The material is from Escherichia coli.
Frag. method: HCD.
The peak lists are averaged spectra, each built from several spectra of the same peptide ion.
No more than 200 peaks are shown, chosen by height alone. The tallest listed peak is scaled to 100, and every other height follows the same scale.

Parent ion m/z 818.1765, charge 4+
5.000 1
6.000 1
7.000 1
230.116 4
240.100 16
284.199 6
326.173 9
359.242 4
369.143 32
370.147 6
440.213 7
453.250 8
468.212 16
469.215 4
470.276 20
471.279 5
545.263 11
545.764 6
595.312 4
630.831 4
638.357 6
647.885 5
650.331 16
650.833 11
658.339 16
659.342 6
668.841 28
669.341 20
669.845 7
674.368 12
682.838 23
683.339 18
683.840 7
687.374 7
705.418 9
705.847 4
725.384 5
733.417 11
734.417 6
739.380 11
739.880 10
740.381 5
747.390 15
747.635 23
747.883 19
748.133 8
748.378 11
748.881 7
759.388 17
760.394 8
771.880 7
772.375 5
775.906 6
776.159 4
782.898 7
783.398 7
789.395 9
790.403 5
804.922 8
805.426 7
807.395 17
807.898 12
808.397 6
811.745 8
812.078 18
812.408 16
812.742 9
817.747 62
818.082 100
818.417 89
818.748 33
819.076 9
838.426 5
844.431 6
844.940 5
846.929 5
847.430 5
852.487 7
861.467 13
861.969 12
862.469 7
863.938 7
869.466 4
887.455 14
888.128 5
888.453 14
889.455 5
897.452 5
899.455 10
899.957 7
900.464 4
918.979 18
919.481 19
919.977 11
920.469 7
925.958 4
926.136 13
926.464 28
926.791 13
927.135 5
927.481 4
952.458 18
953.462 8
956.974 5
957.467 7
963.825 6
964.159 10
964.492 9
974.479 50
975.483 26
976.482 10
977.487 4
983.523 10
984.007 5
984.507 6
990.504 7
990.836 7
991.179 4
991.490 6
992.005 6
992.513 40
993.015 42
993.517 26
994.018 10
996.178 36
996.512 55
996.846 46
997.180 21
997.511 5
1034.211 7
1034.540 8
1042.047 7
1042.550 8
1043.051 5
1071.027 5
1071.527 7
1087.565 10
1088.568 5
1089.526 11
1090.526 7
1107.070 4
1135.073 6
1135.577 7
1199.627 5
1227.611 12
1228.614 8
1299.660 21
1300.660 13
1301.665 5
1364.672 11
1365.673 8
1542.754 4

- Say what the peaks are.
  - 359.242: y(3)
- 674.368: y(5)
- 789.395: y(6)
- 952.458: y(7)
- 1089.526: y(8)
- 545.263: y(8)²⁺
- 1299.660: y(10)
- 650.331: y(10)²⁺
- 1542.754: y(12)
- 771.880: y(12)²⁺
- 807.395: y(13)²⁺
- 863.938: y(14)²⁺
- 899.455: y(15)²⁺
- 956.974: y(16)²⁺
- 1071.027: y(18)²⁺
- 1135.073: y(19)²⁺
- 926.136: y(23)³⁺
- 963.825: y(24)³⁺
- 996.178: y(25)³⁺
- 747.390: y(25)⁴⁺
- 284.199: b(3)
- 470.276: y(4)-H2O
- 705.847: y(11)-H2O²⁺
- 326.173: internal PID
- 471.279: y(4)-H2O+i
- 545.764: y(8)²⁺+i
- 650.833: y(10)²⁺+i
- 747.635: y(25)⁴⁺+i
- 747.883: y(25)⁴⁺+2i
- 748.133: y(25)⁴⁺+3i
- 772.375: y(12)²⁺+i
- 790.403: y(6)+i
- 807.898: y(13)²⁺+i
- 808.397: y(13)²⁺+2i
- 899.957: y(15)²⁺+i
- 900.464: y(15)²⁺+2i
- 926.464: y(23)³⁺+i
- 926.791: y(23)³⁺+2i
- 927.135: y(23)³⁺+3i
- 953.462: y(7)+i
- 957.467: y(16)²⁺+i
- 964.159: y(24)³⁺+i
- 964.492: y(24)³⁺+2i
- 996.512: y(25)³⁺+i
- 996.846: y(25)³⁺+2i
- 997.180: y(25)³⁺+3i
- 1071.527: y(18)²⁺+i
- 1090.526: y(8)+i
- 1135.577: y(19)²⁺+i
- 1300.660: y(10)+i
- 1301.665: y(10)+2i

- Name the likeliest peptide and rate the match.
  GILPIDTYKKDLDAIANEPLHYDWEALR (prob. 0.99)